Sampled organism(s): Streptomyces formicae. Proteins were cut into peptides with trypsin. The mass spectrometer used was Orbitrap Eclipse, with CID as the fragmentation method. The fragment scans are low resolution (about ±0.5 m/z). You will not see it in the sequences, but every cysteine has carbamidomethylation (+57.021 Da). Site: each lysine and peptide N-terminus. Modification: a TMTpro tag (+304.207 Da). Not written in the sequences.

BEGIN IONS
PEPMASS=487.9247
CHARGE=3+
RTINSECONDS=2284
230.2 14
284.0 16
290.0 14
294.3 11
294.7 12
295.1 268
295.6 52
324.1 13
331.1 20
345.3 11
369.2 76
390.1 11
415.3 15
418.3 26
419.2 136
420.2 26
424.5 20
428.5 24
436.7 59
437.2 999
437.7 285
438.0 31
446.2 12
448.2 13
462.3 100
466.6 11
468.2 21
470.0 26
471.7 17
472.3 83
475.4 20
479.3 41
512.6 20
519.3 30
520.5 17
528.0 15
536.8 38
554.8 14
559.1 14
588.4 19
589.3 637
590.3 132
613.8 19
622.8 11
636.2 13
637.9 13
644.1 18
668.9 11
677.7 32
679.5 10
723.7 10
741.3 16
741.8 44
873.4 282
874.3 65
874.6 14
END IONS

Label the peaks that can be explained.
- 295.6: y5(2+)
- 419.2: b1
- 420.2: b1 M+1
- 437.7: y8(2+)
- 462.3: a2
- 472.3: b2-H2O or b7(2+)
- 519.3: y4
- 536.8: b8(2+)
- 589.3: b3
- 873.4: y8
- 874.3: y8 M+1

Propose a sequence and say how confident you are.
#1 NAVPDAAEQSR, probability 0.99

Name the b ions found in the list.
b1, b3 and b8.

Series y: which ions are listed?
y4, y5 and y8.